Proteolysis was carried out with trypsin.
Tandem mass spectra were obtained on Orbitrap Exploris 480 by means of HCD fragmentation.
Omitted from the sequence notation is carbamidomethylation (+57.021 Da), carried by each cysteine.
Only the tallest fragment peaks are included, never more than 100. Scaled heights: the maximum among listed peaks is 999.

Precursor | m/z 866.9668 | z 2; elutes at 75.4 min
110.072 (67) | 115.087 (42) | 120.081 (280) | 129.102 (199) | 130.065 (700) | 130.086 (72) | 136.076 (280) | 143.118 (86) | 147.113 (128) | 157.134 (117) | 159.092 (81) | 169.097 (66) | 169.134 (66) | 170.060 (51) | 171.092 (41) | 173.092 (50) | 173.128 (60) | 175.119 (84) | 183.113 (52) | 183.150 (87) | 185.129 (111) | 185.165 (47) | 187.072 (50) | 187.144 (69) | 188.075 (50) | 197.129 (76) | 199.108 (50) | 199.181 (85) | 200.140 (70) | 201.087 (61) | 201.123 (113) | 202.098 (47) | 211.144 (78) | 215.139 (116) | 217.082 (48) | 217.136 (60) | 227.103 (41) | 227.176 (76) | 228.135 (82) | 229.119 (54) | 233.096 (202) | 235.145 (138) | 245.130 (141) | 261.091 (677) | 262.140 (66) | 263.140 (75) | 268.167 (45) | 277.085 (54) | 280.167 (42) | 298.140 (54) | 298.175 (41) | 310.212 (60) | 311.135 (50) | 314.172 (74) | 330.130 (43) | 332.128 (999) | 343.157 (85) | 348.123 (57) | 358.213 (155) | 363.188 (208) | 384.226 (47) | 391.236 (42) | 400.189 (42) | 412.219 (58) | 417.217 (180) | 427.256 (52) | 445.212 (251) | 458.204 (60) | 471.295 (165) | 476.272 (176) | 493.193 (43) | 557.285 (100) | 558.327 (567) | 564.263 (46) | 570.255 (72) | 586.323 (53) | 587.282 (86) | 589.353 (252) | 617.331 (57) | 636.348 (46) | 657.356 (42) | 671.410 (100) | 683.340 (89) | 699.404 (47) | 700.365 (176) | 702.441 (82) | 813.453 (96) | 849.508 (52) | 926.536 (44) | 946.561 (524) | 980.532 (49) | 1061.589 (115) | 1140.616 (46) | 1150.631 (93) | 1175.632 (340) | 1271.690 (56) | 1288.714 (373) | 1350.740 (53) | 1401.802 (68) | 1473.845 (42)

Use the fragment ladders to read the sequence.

With a charge of 2+, the precursor at m/z 866.9668 amounts to 1731.919 Da as a neutral molecule.

y series read C-terminus first; origin at water plus a proton (19.018):
y1 147.113: +128.095 = K
y2 262.140: +115.027 = D
y3 363.188: +101.048 = T
y4 476.272: +113.084 = L/I
y5 589.353: +113.081 = L/I
y6 702.441: +113.088 = L/I
y7 849.508: +147.067 = F
y8 946.561: +97.053 = P
y9 1061.589: +115.028 = D
y10 1175.632: +114.043 = N
y11 1288.714: +113.082 = L/I
y12 1401.802: +113.088 = L/I
Gap between the last y ion and the whole peptide (MH+): 331.12 = a stretch that the mass alone does not identify

Here is the b series, read from the N-terminus and starting from a proton (1.007):
b2 261.091: +260.084 = a gap (could be E + M, in either order)
b3 332.128: +71.037 = A
b4 445.212: +113.084 = L/I

Together the steps give {260.084}ALLNDPFLLLTDK, with each open stretch written as its mass. L stands for leucine or isoleucine, which have the same mass.

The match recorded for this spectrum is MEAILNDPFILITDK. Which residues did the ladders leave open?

260.084: ME, 260.083 by calculation
Whole peptide: calculated 1731.912 Da, measured 1731.919.

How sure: 99%
Peak assignments:
147.113  y1
262.140  y2
363.188  y3
476.272  y4
589.353  y5
702.441  y6
849.508  y7
946.561  y8
1061.589  y9
1175.632  y10
1288.714  y11
1401.802  y12
261.091  b2
332.128  b3
445.212  b4
129.102  y1-H2O
130.086  y1-NH3
1271.690  y11-NH3
636.348  y11-NH3 2+
233.096  a2
417.217  a4
157.134  int AI-CO
173.092  int EA-CO
185.129  int AI
187.144  int IT-CO
197.129  int IT-H2O
199.181  int IL-CO
200.140  int LN-CO
201.087  int EA
215.139  int IT
217.082  int TD
227.176  int IL
228.135  int LN
245.130  int PF
314.172  int EAI
358.213  int PFI
427.256  int EAIL
471.295  int PFIL
120.081  Imm-F